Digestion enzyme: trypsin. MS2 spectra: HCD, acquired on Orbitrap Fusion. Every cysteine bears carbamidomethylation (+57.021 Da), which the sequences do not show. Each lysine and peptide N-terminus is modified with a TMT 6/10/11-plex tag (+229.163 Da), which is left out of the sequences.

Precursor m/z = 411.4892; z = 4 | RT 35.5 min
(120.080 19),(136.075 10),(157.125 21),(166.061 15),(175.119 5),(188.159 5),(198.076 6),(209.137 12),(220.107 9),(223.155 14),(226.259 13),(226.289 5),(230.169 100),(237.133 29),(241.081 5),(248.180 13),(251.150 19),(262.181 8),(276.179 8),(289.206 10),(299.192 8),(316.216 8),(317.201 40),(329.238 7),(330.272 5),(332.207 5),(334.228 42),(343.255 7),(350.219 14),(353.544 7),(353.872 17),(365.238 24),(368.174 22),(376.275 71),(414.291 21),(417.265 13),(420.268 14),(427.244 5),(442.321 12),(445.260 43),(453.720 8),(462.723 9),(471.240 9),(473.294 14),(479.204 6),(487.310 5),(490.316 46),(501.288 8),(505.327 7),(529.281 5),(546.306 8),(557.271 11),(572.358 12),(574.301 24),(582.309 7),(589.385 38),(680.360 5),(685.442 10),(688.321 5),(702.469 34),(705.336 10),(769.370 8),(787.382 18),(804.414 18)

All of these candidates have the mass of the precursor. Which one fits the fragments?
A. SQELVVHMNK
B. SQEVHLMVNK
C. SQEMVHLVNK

Answer: C
Number of matched b and y ions: 5 for A, 7 for B and 11 for C.

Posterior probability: 0.99
Ions assigned: 230.17 = cleaved tag, 376.28 = y1, 490.32 = y2, 445.26 = b2, 317.20 = b1, 589.39 = y3, 702.47 = y4, 237.13 = internal VH, 574.30 = b3, 368.17 = internal MVH, 251.15 = internal HL, 787.38 = b5-NH3, 804.41 = b5, 420.27 = y5^2, 473.29 = y2-NH3, 223.16 = internal HL-CO, 350.22 = internal VHL, 417.27 = a2, 209.14 = internal VH-CO, 572.36 = y3-NH3, 557.27 = b3-NH3, 705.34 = b4, 685.44 = y4-NH3, 289.21 = a1, 462.72 = b6-NH3^2, 471.24 = b6^2, 546.31 = a3, 688.32 = b4-NH3